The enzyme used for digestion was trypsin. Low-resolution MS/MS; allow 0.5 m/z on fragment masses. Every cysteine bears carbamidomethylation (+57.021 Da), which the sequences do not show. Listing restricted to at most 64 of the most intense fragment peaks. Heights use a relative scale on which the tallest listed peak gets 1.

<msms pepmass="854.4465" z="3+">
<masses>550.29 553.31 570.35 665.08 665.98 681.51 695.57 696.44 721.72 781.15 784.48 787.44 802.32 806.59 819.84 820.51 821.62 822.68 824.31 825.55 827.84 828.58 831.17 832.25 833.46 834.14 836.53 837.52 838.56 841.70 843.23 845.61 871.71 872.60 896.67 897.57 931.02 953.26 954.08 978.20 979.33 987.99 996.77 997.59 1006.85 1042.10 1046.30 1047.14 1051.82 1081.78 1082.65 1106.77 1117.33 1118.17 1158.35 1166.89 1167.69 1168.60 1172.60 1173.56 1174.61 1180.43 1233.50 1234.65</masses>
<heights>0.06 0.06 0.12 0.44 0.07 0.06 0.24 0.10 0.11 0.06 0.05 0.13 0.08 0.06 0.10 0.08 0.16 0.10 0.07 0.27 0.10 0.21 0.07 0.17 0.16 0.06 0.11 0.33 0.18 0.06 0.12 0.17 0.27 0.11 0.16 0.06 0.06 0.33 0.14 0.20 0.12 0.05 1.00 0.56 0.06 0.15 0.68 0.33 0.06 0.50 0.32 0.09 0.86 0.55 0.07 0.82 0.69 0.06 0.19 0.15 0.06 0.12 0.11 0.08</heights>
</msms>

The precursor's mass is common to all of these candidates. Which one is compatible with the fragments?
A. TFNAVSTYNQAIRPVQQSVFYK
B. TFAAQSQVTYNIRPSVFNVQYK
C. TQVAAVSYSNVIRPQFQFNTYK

It's C: TQVAAVSYSNVIRPQFQFNTYK. Totals of matched b and y ions: 2 for A, 4 for B and 15 for C.

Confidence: very strong, 99%
Fragment annotation:
553.31: b6-NH3
570.35: b6
665.08: y10++ or y16+++
695.57: b13++
721.72: y11++ or y18+++
802.32: b8-H2O
820.51: b8
827.84: y13++
871.71: y14++
953.26: y15++
996.77: y16++
1046.30: y17++
1081.78: y18++
1117.33: y19++
1166.89: y20++
1172.60: y9
1173.56: y9 13C
1233.50: b12
1234.65: b12 13C